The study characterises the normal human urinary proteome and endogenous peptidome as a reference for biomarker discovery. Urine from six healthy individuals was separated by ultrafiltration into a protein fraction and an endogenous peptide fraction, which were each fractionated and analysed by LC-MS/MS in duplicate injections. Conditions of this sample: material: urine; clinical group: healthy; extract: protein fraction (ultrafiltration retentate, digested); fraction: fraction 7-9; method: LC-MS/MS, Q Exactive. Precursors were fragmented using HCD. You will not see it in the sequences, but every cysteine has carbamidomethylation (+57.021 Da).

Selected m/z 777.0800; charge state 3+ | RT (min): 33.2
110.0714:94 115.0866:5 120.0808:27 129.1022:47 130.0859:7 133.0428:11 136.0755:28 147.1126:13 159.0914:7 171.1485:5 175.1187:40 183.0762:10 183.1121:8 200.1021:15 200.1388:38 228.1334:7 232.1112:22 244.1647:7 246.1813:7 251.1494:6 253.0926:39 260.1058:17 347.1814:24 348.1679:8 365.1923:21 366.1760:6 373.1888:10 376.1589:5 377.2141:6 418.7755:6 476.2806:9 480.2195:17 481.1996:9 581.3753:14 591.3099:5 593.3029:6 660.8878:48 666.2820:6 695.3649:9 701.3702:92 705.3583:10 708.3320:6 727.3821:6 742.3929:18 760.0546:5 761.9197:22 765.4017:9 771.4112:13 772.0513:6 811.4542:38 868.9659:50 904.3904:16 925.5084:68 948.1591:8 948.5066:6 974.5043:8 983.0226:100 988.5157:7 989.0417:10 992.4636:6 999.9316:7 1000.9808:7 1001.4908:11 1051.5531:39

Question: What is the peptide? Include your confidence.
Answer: {"NLHDLDVSDNQLERVPPVIR": 0.99}

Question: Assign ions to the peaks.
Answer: {"175.1187": "y1", "581.3753": "y5", "418.7755": "y7(2+)", "660.8878": "y11(2+)", "761.9197": "y13(2+)", "811.4542": "y14(2+)", "868.9659": "y15(2+)", "925.5084": "y16(2+)", "983.0226": "y17(2+)", "1051.5531": "y18(2+)", "701.3702": "y18(3+)", "228.1334": "b2", "365.1923": "b3", "480.2195": "b4", "593.3029": "b5", "708.3320": "b6", "974.5043": "y17-17(2+)", "347.1814": "b3-18", "348.1679": "b3-17", "200.1388": "a2", "251.1494": "internal LH", "253.0926": "internal HD", "366.1760": "internal LHD", "481.1996": "internal HDLD", "110.0714": "immonium H"}